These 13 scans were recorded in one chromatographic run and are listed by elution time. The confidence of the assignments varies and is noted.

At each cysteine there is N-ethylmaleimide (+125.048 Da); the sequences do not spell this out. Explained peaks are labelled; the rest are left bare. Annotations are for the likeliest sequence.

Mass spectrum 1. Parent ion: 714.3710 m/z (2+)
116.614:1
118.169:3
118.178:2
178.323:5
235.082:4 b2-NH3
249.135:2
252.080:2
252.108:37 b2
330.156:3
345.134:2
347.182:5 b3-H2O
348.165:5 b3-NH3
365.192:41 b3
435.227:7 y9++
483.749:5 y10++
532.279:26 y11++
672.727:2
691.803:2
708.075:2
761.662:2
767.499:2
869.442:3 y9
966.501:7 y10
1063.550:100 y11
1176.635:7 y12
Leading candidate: NHLPPPPSSSAAPR, 0.90
Matched intensity: 89%
Neutral mass: 1426.727 Da

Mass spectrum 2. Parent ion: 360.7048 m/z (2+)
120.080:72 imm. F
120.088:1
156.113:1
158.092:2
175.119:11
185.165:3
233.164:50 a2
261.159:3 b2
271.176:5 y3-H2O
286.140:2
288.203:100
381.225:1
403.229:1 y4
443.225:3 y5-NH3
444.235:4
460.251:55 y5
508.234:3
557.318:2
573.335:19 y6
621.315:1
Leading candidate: FLGNAAK, 0.98
Matched intensity: 61%
Neutral mass: 719.395 Da

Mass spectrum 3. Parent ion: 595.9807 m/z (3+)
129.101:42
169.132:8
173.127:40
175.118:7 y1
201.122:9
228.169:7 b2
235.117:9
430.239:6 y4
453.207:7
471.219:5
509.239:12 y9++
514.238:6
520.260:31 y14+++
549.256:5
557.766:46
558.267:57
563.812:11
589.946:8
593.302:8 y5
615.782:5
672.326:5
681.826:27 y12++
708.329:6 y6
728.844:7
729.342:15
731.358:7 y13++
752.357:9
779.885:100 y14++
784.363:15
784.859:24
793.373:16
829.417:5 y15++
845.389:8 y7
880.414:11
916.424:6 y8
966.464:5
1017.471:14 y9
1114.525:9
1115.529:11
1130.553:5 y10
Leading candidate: KVPVTMLTAHDYPSAR, 0.99
Matched intensity: 39%
Neutral mass: 1784.920 Da

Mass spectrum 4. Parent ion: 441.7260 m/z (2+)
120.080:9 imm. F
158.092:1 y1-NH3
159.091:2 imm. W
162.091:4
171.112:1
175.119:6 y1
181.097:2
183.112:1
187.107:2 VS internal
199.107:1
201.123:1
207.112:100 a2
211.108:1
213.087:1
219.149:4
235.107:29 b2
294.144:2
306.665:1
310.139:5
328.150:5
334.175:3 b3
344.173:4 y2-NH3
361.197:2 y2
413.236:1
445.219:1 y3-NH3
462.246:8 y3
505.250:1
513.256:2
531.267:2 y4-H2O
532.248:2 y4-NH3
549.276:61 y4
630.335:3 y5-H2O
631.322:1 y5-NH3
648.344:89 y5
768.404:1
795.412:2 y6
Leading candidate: SFVSTWR, 0.99
Matched intensity: 90%
Neutral mass: 881.437 Da

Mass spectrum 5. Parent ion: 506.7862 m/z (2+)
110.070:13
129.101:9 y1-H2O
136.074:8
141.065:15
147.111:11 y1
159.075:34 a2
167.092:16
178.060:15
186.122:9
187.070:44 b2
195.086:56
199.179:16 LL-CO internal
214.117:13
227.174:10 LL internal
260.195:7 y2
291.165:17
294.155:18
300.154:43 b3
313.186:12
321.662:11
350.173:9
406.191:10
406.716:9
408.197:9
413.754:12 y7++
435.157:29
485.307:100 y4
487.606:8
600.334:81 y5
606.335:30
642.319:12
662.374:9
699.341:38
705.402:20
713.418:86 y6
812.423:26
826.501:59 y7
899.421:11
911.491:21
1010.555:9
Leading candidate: GELLDPQLK, 0.99
Matched intensity: 53%
Neutral mass: 1011.558 Da
Apparently also in the isolation window: GHVNVVVIGHVDSGK (3+), giving 195.086: b2; 291.165: y3; 294.155: b3; 406.191: y4; 408.197: b4; 606.335: b6; 642.319: y6; 699.341: y7; 705.402: b7; 812.423: y8; 911.491: y9; 1010.555: y10

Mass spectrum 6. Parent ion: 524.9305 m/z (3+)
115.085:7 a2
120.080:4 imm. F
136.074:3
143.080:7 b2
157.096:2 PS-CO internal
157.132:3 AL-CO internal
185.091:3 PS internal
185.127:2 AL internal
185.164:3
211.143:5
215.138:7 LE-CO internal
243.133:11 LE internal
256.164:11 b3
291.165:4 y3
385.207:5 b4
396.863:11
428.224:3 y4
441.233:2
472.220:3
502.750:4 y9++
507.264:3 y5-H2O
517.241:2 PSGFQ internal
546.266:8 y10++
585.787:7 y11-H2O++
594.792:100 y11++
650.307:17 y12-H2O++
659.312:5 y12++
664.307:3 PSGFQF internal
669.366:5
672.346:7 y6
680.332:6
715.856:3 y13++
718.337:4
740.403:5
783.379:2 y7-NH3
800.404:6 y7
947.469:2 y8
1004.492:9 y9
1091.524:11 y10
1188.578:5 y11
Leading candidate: AALEPSGFQFPHGSK, 0.99
Matched intensity: 85%
Neutral mass: 1571.770 Da

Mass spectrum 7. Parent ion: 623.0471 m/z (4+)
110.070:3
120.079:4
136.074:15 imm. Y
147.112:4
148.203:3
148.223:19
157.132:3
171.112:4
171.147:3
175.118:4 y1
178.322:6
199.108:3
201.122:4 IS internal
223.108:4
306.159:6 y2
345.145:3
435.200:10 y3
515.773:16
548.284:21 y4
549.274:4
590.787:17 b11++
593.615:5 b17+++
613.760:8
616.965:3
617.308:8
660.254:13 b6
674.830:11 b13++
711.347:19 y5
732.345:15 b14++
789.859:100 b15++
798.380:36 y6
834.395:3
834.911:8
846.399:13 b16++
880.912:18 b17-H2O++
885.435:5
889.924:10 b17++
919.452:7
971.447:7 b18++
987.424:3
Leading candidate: TGRDDDPVRPAPADDISYLEMR, 0.99
Matched intensity: 72%
Neutral mass: 2488.159 Da

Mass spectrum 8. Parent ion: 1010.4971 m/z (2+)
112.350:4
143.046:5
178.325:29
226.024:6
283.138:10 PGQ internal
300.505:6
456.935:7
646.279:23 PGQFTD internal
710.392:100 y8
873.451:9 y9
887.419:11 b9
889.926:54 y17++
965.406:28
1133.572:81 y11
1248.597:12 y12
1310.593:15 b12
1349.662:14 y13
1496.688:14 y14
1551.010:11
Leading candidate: LGAPGQFTDPYYPPGGGVAR, 0.90
Matched intensity: 78%
Neutral mass: 2018.980 Da

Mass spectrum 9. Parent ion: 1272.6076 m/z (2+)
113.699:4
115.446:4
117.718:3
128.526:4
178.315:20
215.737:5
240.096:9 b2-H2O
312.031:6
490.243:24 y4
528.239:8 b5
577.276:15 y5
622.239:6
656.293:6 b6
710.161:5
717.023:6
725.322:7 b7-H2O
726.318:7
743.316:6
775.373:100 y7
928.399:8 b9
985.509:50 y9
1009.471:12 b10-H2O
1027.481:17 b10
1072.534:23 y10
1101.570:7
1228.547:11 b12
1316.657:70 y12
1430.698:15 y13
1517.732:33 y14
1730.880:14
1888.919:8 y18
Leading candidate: EQAQAQSANVSNPFSPIPTSPSMR, 0.99
Matched intensity: 81%
Neutral mass: 2543.201 Da

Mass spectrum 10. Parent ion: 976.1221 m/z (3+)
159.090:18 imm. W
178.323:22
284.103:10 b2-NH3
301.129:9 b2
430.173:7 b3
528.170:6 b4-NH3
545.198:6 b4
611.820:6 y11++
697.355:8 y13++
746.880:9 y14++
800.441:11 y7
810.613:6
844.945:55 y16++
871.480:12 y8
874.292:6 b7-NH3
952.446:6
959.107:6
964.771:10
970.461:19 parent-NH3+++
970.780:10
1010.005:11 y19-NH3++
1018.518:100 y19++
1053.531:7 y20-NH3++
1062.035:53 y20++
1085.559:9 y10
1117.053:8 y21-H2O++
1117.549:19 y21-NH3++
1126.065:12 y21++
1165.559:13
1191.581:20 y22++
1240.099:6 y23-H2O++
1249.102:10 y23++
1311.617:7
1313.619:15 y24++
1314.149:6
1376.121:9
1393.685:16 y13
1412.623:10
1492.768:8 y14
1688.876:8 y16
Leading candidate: WNEDMQSPSYPVVGNHDVAPVNAFPR, 0.99
Matched intensity: 82%
Neutral mass: 2925.344 Da

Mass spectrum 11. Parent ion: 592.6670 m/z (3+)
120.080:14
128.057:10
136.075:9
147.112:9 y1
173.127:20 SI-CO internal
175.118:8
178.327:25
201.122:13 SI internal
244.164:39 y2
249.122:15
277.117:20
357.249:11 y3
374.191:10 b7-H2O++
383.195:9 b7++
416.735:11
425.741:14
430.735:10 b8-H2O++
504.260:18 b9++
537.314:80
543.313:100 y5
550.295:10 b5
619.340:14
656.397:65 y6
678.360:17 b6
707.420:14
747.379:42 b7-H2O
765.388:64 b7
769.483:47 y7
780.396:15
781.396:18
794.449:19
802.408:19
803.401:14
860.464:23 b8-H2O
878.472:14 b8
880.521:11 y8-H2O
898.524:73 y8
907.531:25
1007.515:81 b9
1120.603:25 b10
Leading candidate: LVHAEQSIEILGELPK, 0.99
Matched intensity: 67%
Neutral mass: 1774.979 Da

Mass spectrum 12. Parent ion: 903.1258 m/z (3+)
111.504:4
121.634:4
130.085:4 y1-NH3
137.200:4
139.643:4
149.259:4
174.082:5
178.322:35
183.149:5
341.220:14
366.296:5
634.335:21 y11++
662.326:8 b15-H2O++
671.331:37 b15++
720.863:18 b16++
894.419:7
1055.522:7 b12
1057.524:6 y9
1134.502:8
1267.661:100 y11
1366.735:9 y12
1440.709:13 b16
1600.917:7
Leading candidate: RPGQASSVGGASSQAVPIVDDGTYLFK, 0.60
Neutral mass: 2706.356 Da

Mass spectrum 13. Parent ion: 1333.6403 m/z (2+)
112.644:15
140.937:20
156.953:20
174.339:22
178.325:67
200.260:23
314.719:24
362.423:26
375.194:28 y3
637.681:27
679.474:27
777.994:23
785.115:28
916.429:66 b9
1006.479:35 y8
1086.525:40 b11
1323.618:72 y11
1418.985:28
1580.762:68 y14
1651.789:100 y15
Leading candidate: AVLTGESEEVAGTVTTDEQNFLEAR, 0.90
Matched intensity: 54%
Neutral mass: 2665.266 Da

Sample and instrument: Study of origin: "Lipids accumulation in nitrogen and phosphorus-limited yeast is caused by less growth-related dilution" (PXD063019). The study's record names Yarrowia lipolytica and Rhodotorula toruloides. The study tests whether lipid accumulation in nitrogen- or phosphorus-limited oleaginous yeasts comes from higher lipid biosynthetic flux or from less dilution by growth, using 13C-glucose tracing and quantitative proteomics in Rhodotorula toruloides and Yarrowia lipolytica. These runs are label-free, absolute-quantification proteomics of R. toruloides lysate spiked with the UPS2 standard and fractionated by reverse-phase HPLC. Digest: trypsin. Peptide fragmentation: HCD.